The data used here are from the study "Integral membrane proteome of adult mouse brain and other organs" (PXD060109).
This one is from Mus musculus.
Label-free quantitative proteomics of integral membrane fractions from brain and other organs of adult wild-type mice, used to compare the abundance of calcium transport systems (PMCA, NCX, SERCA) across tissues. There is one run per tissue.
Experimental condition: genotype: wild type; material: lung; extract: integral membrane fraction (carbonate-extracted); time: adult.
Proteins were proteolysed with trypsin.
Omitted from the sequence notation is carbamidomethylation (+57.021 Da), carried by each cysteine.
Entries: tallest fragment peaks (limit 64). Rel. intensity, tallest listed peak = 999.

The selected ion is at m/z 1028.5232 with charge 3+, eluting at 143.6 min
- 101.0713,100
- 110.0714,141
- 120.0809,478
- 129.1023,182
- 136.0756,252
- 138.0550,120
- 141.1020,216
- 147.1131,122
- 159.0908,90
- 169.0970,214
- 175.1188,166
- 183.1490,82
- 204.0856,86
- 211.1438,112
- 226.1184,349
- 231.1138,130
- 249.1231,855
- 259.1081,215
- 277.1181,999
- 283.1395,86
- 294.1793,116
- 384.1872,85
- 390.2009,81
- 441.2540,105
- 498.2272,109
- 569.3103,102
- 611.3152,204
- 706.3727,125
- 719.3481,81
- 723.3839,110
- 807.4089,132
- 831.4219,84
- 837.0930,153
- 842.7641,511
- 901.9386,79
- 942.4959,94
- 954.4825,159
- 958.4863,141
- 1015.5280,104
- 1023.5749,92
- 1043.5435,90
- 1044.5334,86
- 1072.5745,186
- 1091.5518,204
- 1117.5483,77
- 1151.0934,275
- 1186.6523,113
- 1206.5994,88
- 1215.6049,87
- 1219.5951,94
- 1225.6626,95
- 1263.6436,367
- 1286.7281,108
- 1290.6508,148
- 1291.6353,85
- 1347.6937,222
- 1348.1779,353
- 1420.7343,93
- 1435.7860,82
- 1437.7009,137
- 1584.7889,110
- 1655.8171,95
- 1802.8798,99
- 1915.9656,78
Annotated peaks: 147.1131 is y1; 294.1793 is y2; 441.2540 is y3; 569.3103 is y4; 706.3727 is y5; 807.4089 is y6; 954.4825 is y7; 1091.5518 is y8; 1219.5951 is y9; 1290.6508 is y10; 1437.7009 is y11; 719.3481 is y11++; 1584.7889 is y12; 1655.8171 is y13; 1802.8798 is y14; 901.9386 is y14++; 1915.9656 is y15; 958.4863 is y15++; 1151.0934 is y19++; 1263.6436 is y21++; 1347.6937 is y23++; 277.1181 is b2; 390.2009 is b3; 129.1023 is y1-H2O; 1206.5994 is y20-NH3++; 259.1081 is b2-H2O; 249.1231 is a2; 141.1020 is int(PA-CO); 169.0970 is int(PA); 183.1490 is int(IP-CO); 211.1438 is int(IP); 226.1184 is int(PQ); 283.1395 is int(PQG); 384.1872 is int(PQGT); 498.2272 is int(PQGTN); 611.3152 is int(PQGTNI); 101.0713 is immonium Q; 110.0714 is immonium H; 120.0809 is immonium F
Leading candidate: EFIPAPQGTNILFAFFAQHFTHQFFK
Probability: 99%
Also possible: -
Mods: none | Intensity explained: 69% | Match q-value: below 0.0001 | Protein's organism: Mus musculus | Order not shown by the fragments: E1-F2, P4-A5, P6-Q7, G8-I11